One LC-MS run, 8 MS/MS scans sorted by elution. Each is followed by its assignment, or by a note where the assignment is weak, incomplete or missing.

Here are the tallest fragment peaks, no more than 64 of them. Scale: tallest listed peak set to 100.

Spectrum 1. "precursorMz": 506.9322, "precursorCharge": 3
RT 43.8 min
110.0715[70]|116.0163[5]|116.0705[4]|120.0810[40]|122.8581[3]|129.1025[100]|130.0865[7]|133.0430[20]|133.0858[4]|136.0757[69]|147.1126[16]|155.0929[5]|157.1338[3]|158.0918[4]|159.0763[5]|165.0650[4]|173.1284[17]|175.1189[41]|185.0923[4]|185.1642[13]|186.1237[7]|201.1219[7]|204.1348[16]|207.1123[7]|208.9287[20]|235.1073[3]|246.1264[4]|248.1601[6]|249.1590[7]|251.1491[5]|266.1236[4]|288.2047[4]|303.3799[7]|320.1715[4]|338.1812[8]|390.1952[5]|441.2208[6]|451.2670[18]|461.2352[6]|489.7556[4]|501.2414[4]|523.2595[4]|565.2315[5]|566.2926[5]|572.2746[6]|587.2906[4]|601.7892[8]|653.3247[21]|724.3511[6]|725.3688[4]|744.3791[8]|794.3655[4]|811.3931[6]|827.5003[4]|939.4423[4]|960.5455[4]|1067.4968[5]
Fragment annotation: y1 +R at 175.12 | y2 +I at 288.20 | y4 +DY at 566.29 | y5 +S at 653.32 | y6 +A at 724.35 | y7 +S at 811.39 | y8 +Q at 939.44 | b2 +LS at 201.12 | b4 +IH at 451.27 | b10 at 1067.50 | y1-NH3 at 158.09 | y7-NH3 at 794.37 | a2 at 173.13 | internal-SA at 159.08 | internal-IH at 251.15 | internal-HQ at 266.12 | internal-SIH-H2O at 320.17 | internal-SIH at 338.18 | imm(H) at 110.07 | imm(Y) at 136.08
Candidate peptides:
1) LSIHQQSASDYIR via the M+1 peak: near certain, 98%
Modifications: none; Formula: C65H104N20O22; Calculated monoisotopic mass: 1516.7634 Da

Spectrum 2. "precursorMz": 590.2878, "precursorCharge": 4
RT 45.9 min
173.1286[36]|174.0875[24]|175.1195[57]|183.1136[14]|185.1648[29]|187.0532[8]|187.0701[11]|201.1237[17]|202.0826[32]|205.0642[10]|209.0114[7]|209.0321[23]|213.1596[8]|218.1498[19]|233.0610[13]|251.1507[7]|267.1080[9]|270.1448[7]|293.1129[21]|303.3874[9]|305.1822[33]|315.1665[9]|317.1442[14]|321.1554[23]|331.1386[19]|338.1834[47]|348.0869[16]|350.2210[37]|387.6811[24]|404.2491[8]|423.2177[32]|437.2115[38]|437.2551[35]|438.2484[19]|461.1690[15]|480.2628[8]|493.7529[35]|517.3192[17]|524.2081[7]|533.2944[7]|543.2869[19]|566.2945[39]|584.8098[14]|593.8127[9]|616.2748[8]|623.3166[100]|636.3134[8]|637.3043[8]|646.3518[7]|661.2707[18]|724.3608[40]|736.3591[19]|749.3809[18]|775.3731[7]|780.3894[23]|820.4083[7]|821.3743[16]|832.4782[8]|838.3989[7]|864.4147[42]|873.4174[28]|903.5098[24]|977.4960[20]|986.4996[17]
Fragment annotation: no assignments
Candidate peptides: no peptide assigned

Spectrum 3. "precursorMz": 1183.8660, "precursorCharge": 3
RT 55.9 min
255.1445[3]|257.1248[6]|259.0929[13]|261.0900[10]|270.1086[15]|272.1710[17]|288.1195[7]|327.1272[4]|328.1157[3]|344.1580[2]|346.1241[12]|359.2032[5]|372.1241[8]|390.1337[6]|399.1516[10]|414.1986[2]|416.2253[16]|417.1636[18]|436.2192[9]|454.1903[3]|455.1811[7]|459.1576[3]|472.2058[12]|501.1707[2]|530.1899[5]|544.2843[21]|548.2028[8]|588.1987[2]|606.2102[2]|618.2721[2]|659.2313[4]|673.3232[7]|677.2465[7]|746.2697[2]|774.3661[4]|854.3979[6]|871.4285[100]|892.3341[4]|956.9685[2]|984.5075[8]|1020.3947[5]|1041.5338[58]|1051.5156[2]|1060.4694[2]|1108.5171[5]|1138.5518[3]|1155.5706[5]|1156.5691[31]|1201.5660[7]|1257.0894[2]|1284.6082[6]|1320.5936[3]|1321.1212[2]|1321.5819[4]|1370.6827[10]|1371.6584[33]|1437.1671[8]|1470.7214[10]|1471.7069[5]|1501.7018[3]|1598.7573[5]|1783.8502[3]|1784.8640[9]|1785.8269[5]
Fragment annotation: y2 +PR at 272.17 | y3 +S at 359.20 | y4 +G at 416.23 | y5 +Q at 544.28 | y6 +E at 673.32 | y7 +T at 774.37 | y8 +P at 871.43 | y8++ at 436.22 | y9 +L at 984.51 | y10 +G at 1041.53 | y11 +N[Deamidated] at 1156.57 | y12 +Q at 1284.61 | y13 +S at 1371.66 | y14 +V at 1470.72 | y15 +Q at 1598.76 | y17 +GE at 1784.86 | y18++ +K at 956.97 | y21++ +DTS at 1108.52 | y22++ +W at 1201.57 | y26++ at 1437.17 | y27++ +E at 1501.70 | b3 +ASE at 288.12 | b4 +E at 417.16 | b5 +M at 548.20 | b6 +E at 677.25 | b8 +SQ at 892.33 | b9 +Q at 1020.39 | y2-NH3 at 255.14 | y8-NH3 at 854.40 | y11-H2O at 1138.55 | y23-NH3++ at 1257.09 | y24-H2O++ at 1320.59 | y24-NH3++ at 1321.12 | b3-H2O at 270.11 | b4-H2O at 399.15 | b5-H2O at 530.19 | b6-H2O at 659.23 | b7-H2O at 746.27 | internal-QQ at 257.12 | internal-EE at 259.09 | internal-EM at 261.09 | internal-SEE-H2O at 328.12 | internal-SQQ at 344.16 | internal-SEE at 346.12 | internal-EEM-H2O at 372.12 | internal-EEM at 390.13 | internal-GEQV at 414.20
Candidate peptides:
1) ASEEMESQQQWDTSKGEQVSQN[Deamidated]GLPTEQGSPR: very likely, 95%
Modifications: deamidation on N22; Formula: C144H225N43O60S; Calculated monoisotopic mass: 3548.5598 Da; Precursor error: +4.6 ppm

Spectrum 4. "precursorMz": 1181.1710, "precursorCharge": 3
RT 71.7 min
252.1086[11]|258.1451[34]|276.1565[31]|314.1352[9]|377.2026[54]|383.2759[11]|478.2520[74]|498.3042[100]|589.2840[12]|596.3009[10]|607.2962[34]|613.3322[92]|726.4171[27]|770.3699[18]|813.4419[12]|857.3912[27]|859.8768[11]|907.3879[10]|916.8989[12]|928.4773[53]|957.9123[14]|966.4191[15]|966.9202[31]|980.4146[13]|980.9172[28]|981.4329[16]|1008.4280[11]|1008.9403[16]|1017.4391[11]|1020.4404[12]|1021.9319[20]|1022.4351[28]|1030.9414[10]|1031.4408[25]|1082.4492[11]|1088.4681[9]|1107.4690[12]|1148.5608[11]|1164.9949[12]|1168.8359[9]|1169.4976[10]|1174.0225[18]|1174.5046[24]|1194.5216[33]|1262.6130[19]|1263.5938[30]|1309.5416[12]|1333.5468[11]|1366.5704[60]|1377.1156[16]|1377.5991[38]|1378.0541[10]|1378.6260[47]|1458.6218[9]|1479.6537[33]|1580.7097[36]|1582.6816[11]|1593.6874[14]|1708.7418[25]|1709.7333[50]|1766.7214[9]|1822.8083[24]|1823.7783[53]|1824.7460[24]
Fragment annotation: y2 +EK at 276.16 | y3 +T at 377.20 | y4 +T at 478.25 | y5 +E at 607.30 | y6 +Y at 770.37 | y7 +S at 857.39 | y8 +Y at 1020.44 | y10 +SS at 1194.52 | y11 +D at 1309.54 | y12 +G at 1366.57 | y13 +L at 1479.65 | y14 +T at 1580.71 | b3 +RLL at 383.28 | b4 +D at 498.30 | b5 +D at 613.33 | b6 +I at 726.42 | b7 +S at 813.44 | b8 +N[Deamidated] at 928.48 | b10 +GY at 1148.56 | b11 +D at 1263.59 | b12 +D at 1378.63 | b15 +SED at 1709.73 | b16 +G at 1766.72 | b17 +G at 1823.78 | b18++ +H at 980.92 | b19++ +T at 1031.44 | b22++ +LGD at 1174.02 | b29++ at 1582.68 | y2-H2O at 258.15 | y5-H2O at 589.28 | y17-H2O++ at 907.39 | b5-NH3 at 596.30 | b19-H2O++ at 1022.44 | b22-H2O++ at 1164.99 | b25-H2O++ at 1333.55 | b27-H2O++ at 1458.62 | internal-GGH at 252.11
Candidate peptides:
1) RLLDDISN[Deamidated]GYDDSEDGGHTLGDSSYSYETTEK via the M+1 peak: very likely, 90%
Modifications: deamidation on N8; Formula: C147H218N38O64; Calculated monoisotopic mass: 3539.4972 Da

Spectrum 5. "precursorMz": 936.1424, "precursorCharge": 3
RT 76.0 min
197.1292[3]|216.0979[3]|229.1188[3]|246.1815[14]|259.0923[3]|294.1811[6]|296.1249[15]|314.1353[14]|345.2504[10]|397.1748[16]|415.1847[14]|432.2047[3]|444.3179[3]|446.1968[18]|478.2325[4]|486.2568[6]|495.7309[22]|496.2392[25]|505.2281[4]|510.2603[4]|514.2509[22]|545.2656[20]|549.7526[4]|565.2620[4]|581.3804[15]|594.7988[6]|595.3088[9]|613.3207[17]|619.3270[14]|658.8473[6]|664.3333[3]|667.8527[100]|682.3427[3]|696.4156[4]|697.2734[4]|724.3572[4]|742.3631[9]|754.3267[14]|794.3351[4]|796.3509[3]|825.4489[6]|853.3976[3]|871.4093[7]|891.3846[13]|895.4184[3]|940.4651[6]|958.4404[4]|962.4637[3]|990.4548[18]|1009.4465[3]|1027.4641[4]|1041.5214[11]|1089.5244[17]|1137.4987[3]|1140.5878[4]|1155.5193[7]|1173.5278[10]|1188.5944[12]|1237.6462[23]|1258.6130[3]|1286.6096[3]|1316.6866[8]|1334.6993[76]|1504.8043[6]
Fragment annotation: y2 +VK at 246.18 | y3 +V at 345.25 | y4 +V at 444.32 | y5 +H at 581.38 | y7 +EN[Deamidated] at 825.45 | y9 +TD at 1041.52 | y10 +V at 1140.59 | y11 +P at 1237.65 | y11++ at 619.33 | y12 +P at 1334.70 | y12++ at 667.85 | y14 +GL at 1504.80 | y12-H2O at 1316.69 | y12-H2O++ at 658.85 | b7-H2O at 682.34 | b23-NH3++ at 1173.53 | internal-VP at 197.13 | internal-SAG at 216.10 | internal-VE at 229.12 | internal-EE at 259.09 | internal-PPV at 294.18 | internal-PSE-H2O at 296.12 | internal-PSE at 314.14 | internal-PSET at 415.18 | internal-PPVTD at 510.26 | internal-PSETV at 514.25 | internal-PSETVV at 613.32
Candidate peptides:
1) SVPSETVVEESSAGLPPVTDEN[Deamidated]HVVVK: very likely, 90%
Modifications: deamidation on N22; Formula: C121H196N30O46; Calculated monoisotopic mass: 2805.3920 Da; Precursor error: +4.8 ppm

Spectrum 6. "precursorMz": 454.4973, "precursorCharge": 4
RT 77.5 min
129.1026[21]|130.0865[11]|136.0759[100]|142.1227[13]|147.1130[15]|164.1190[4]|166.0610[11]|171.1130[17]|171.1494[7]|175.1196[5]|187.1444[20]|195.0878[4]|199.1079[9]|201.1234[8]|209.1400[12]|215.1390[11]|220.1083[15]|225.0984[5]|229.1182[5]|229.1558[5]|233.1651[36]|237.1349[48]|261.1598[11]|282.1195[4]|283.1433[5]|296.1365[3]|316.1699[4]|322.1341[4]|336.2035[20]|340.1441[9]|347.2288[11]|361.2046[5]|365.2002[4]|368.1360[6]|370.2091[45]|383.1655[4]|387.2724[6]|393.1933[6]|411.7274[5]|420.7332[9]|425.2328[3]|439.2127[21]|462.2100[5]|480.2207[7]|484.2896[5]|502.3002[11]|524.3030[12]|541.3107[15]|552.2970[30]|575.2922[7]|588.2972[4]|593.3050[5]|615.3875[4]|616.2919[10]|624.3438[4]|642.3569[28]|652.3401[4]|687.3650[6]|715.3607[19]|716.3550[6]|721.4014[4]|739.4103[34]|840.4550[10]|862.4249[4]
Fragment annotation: y1 +K at 147.11 | y3 +SL at 347.23 | y4 +H at 484.29 | y5 +G at 541.31 | y6 +T at 642.36 | y7 +P at 739.41 | y7++ at 370.21 | y8 +T at 840.46 | y8++ at 420.73 | b2 +VH at 237.13 | b3 +V at 336.20 | b4 +C at 439.21 | b4++ at 220.11 | b5 +L at 552.30 | b6 +Y at 715.36 | b7 +F at 862.42 | y1-H2O at 129.10 | y1-NH3 at 130.09 | y6-H2O at 624.34 | y7-H2O at 721.40 | y7-H2O++ at 361.20 | y8-H2O++ at 411.73 | a2 at 209.14 | a5 at 524.30 | a6 at 687.37 | internal-TP-CO at 171.11 | internal-IT-CO at 187.14 | internal-GH at 195.09 | internal-TP at 199.11 | internal-SL at 201.12 | internal-IT at 215.14 | internal-HS at 225.10 | internal-FI-CO at 233.17 | internal-FI at 261.16 | internal-GHS at 282.12 | internal-TGH at 296.14 | internal-VCL at 316.17 | internal-HVC at 340.14 | internal-TGHS at 383.17 | internal-PTGHS at 480.22 | internal-PTGHSL at 593.31 | imm(Y) at 136.08
Candidate peptides:
1) VHVCLYFITPTGHSLK: near certain, 99%
Modifications: none; Formula: C85H131N21O21S; Calculated monoisotopic mass: 1813.9549 Da; Precursor error: +2.9 ppm

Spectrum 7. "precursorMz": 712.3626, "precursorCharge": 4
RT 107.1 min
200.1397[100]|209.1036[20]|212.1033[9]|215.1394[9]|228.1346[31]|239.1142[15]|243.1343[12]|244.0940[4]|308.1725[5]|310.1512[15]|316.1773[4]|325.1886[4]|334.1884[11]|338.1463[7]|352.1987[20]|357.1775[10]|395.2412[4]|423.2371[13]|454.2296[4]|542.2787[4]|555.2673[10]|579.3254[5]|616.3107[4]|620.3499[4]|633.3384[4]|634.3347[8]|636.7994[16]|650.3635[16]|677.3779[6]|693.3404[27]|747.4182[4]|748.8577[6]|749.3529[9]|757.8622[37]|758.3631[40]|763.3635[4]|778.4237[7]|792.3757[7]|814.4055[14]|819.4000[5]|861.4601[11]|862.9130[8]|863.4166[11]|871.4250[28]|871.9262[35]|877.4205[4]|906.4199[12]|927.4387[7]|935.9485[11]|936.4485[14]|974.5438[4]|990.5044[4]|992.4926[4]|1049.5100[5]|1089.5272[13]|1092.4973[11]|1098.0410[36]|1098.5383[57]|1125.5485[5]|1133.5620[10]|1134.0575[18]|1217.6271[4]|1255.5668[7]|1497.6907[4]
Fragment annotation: y8++ at 555.27 | y9++ +Y at 636.80 | y10++ +L at 693.34 | y11++ +E at 757.86 | y12++ +I at 814.41 | y13++ +N at 871.43 | y14++ +E at 935.95 | y15++ +L at 992.49 | y16++ +N at 1049.51 | y17++ +P at 1098.04 | y18++ +A at 1133.56 | b2 +NI at 228.13 | b5 +ITH at 579.33 | b6 +A at 650.36 | b7 +P at 747.42 | b8 +N at 861.46 | b9 +L at 974.54 | b11 +EN at 1217.63 | y4-NH3 at 542.28 | y6-NH3 at 792.38 | y7-NH3 at 906.42 | y8-NH3 at 1092.50 | y9-NH3 at 1255.57 | y11-NH3 at 1497.69 | y11-H2O++ at 748.86 | y11-NH3++ at 749.35 | y13-NH3++ at 862.91 | y14-NH3++ at 927.44 | y17-NH3++ at 1089.53 | b6-NH3 at 633.34 | a2 at 200.14 | internal-HA at 209.10 | internal-PN at 212.10 | internal-IT at 215.14 | internal-TH at 239.11 | internal-LE at 243.13 | internal-EN at 244.09 | internal-THA at 310.15 | internal-PNL at 325.19 | internal-ITH-H2O at 334.19 | internal-ITH at 352.20 | internal-NLE at 357.18 | internal-ITHA at 423.24 | internal-PNLE at 454.23 | y11++ isotope at 758.36 | y13-NH3++ isotope at 863.42 | y13++ isotope at 871.93 | y14++ isotope at 936.45 | y17++ isotope at 1098.54 | y18++ isotope at 1134.06
Candidate peptides:
1) NIITHAPNLENIELYWNSYNNRR via the M+2 peak: near certain, 99%
Modifications: none; Formula: C126H190N38O38; Calculated monoisotopic mass: 2843.4103 Da

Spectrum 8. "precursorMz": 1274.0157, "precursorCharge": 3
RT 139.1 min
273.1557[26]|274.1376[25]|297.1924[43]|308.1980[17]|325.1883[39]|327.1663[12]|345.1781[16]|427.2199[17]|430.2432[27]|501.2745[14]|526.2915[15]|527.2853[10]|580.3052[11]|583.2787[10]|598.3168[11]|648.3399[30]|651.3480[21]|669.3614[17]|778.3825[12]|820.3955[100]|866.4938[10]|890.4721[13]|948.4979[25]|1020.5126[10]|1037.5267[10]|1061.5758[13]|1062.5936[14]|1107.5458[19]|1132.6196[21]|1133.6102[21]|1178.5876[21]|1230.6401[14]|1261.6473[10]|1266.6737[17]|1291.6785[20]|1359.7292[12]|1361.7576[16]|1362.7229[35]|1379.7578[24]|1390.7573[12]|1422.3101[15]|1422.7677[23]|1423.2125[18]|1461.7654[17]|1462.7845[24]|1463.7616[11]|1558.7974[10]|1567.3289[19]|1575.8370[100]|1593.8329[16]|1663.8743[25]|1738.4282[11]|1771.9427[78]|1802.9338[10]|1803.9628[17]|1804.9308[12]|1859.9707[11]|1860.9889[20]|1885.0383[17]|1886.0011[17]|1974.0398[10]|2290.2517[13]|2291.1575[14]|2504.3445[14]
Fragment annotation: y4 at 430.24 | y5 +A at 501.27 | y7 +NY at 778.38 | y9 +LE at 1020.51 | y10 +S at 1107.55 | y11 +A at 1178.59 | y12 +I at 1291.68 | y13 +V at 1390.76 | y17 at 1771.94 | y18 +L at 1885.04 | y29++ at 1575.84 | b3 +TTA at 274.14 | b4 +A at 345.18 | b8 at 669.36 | b16 at 1558.80 | y29-NH3++ at 1567.33 | b4-H2O at 327.17 | b8-H2O at 651.35 | internal-PPL at 308.20 | internal-LPN at 325.19 | internal-PQDLE at 583.28 | internal-PPLPQD at 648.34
Candidate peptides:
1) TTAAPAGVPPLPQDLEFTKLPNGLVIASLENYAPASR via the M+1 peak: likely, 70%
2) TTAAPAGVPPLPQ[Deamidated]DLEFTKLPNGLVIASLENYAPASR: long shot, 10%
3) something else: long shot, 20%
Deamidation and a 13C precursor both add about 1 Da.

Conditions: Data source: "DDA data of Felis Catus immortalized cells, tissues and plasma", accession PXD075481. The origin of the sample is Felis catus. The protease used was trypsin. MS2 spectra: HCD, acquired on Q Exactive HF.